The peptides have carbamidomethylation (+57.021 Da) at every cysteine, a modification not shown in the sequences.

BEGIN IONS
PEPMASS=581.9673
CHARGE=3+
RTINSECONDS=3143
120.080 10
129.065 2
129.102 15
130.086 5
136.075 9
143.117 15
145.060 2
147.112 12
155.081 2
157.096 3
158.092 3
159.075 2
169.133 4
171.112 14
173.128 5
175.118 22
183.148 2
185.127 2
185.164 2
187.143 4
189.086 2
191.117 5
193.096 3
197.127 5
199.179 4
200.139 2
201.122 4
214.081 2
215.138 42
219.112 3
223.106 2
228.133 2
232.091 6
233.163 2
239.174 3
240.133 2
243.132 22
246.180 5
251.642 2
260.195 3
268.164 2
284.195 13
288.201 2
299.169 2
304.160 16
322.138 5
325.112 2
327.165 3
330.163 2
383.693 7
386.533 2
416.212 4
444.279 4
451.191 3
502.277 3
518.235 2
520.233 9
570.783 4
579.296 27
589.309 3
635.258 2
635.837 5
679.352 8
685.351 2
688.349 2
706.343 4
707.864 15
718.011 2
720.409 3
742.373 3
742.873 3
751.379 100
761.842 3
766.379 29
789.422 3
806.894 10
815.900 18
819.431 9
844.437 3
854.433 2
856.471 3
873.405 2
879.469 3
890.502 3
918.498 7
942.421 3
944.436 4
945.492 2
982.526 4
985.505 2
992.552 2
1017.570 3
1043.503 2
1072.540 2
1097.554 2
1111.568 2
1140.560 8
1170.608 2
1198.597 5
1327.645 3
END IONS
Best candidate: LESGSLPVAVRDSEER
Chance of being right: 99%
Other candidates: none close
Molecular formula: C72H122N22O28
Monoisotopic mass: 1742.8799 Da
Error: +0.1 ppm
Matched intensity: 58%
Backbone bonds with an ion: 10 of 15
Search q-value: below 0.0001
Order not fixed by the main ion series: P7-R11, S13-E14
Marked peaks: internal VA-CO (143.117), internal SG (145.060), y(1)-NH3 (158.092), internal PV-CO (169.133), internal VA (171.112), internal SL-CO (173.128), y(1) (175.118), internal PV (197.127), internal SL (201.122), internal SGS-H2O (214.081), a(2) (215.138), internal SGS (232.091), b(2) (243.132), internal PVA (268.164), y(2) (304.160), b(3) (330.163), y(4) (520.233), y(10)-NH3^2+ (570.783), y(10)^2+ (579.296), y(5) (635.258), y(11)^2+ (635.837), y(12)^2+ (679.352), y(13)^2+ (707.864), y(14)-H2O^2+ (742.373), y(14)-H2O^2+ isotope (742.873), y(14)^2+ (751.379), y(15)-H2O^2+ (806.894), y(15)^2+ (815.900), y(7)-NH3 (873.405), y(8)-NH3 (944.436), y(9)-NH3 (1043.503), y(10)-NH3 (1140.560)

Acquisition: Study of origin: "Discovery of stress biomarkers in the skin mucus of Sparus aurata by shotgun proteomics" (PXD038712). Organism of origin: Sparus aurata. The sample: material: skin mucus; treatment: hypoxia. Enzymatic digestion was performed using trypsin. The mass spectrometer used for acquisition was Q Exactive.